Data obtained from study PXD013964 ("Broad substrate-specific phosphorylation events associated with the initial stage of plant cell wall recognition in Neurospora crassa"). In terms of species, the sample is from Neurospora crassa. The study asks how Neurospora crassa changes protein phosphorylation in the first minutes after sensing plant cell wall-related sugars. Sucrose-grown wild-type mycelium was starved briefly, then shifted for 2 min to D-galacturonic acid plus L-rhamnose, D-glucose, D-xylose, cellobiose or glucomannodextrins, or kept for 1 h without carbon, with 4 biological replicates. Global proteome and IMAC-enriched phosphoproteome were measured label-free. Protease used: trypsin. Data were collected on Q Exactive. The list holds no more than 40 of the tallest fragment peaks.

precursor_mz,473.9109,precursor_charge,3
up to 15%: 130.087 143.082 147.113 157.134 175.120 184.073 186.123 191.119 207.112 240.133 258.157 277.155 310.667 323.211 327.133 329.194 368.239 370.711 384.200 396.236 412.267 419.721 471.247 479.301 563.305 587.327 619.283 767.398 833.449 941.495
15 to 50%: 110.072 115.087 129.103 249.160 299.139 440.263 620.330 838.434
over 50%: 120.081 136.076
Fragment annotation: [(175.120, "y1"), (329.194, "y3"), (563.305, "y5"), (620.330, "y6"), (310.667, "y6^2"), (767.398, "y7"), (384.200, "y7^2"), (838.434, "y8"), (419.721, "y8^2"), (143.082, "b2"), (115.087, "a2"), (249.160, "int(YI-CO)"), (277.155, "int(YI)"), (299.139, "int(YY-CO)"), (327.133, "int(YY)"), (110.072, "imm. H"), (120.081, "imm. F"), (136.076, "imm. Y")]
Interpretation: AAYYIAFGPHGPR
Est. probability: 0.99
Other contenders: none
Calculated monoisotopic mass: 1418.7095 Da | Explained intensity: 67% | Bond coverage: 7 of 12 | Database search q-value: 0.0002 | Source protein: Cytochrome c oxidase subunit 5, mitochondrial (cya-4, P06810) | Location: 78-90 | Order not fixed by the main ion series: Y3-I5, P9-H10, G11-P12